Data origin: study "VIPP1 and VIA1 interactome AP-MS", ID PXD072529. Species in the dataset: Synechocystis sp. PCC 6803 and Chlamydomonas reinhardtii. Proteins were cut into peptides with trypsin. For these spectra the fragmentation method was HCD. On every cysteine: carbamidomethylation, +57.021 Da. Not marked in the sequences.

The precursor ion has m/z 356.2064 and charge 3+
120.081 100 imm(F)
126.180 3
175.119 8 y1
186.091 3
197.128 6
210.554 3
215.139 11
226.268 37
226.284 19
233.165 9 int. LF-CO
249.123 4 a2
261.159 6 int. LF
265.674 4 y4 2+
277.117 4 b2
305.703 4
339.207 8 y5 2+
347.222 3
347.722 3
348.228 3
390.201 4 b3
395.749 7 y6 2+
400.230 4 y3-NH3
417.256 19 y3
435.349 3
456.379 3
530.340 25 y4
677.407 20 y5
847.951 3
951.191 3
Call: FELFINKR 0.99
Modified residues: none
Formula: C51H79N13O12
Calculated monoisotopic mass: 1065.5971 Da
Bonds covered: 5 of 7
From protein: Lysine--tRNA ligase (CHLRE_03g160500v5, A8J7C8)
Species: Chlamydomonas reinhardtii
Order not shown by the fragments: F1-E2, N6-K7